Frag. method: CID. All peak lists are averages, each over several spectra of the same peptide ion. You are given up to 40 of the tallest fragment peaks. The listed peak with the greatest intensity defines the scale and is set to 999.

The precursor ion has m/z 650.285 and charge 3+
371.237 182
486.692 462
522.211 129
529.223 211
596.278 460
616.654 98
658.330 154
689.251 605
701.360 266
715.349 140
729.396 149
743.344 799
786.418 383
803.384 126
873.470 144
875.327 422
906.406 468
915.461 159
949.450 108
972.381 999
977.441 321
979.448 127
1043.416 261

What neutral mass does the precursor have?
1947.833 Da, found by subtracting 1.00728 from the m/z and multiplying the difference by 3.

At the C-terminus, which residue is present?
The residue is arginine (R).

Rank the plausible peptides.
HVMVEFYAPWC[Carbamidomethyl]GHC[Carbamidomethyl]R
ID confidence: almost certain, 99%

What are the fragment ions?
y7^2 at 486.692 | y8^2 at 522.211 | y4 at 529.223 | b5 at 596.278 | y5 at 689.251 | a6 at 715.349 | b6 at 743.344 | y6 at 875.327 | b7 at 906.406 | a8 at 949.450 | y7 at 972.381 | b8 at 977.441 | y8 at 1043.416

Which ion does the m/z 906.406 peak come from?
The signal at m/z 906.406 corresponds to b7, namely the first 7 residues (HVMVEFY), charge 1+.